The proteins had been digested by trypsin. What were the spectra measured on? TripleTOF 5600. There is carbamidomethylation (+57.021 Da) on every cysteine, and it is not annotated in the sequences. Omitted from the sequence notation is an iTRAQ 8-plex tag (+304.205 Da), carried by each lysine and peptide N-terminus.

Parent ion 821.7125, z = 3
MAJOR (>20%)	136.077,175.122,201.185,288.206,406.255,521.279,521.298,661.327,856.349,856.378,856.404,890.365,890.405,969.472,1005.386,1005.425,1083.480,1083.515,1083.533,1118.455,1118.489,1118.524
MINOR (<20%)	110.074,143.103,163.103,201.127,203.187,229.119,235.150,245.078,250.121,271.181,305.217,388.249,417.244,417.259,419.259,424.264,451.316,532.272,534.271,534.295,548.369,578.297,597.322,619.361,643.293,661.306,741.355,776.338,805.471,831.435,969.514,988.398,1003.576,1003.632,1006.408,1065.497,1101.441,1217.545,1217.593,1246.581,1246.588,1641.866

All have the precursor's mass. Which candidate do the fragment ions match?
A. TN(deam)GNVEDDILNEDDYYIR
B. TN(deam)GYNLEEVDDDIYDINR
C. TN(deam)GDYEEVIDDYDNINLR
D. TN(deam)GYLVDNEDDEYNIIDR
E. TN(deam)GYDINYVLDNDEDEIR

E fits best.

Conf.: near certain
Fragment matches: 136.077 imm(Y) | 175.122 y1 | 229.119 int(DI) | 245.078 int(DE) | 271.181 y2-17 | 288.206 y2 | 406.255 b1 | 417.244 y3 | 521.279 b2 | 532.272 y4 | 643.293 y5-18 | 661.306 y5 | 776.338 y6 | 856.404 b5 | 969.472 b6 | 988.398 y8-17 | 1005.425 y8 | 1065.497 b7-18 | 1083.533 b7 | 1118.489 y9 | 1217.545 y10 | 1246.588 b8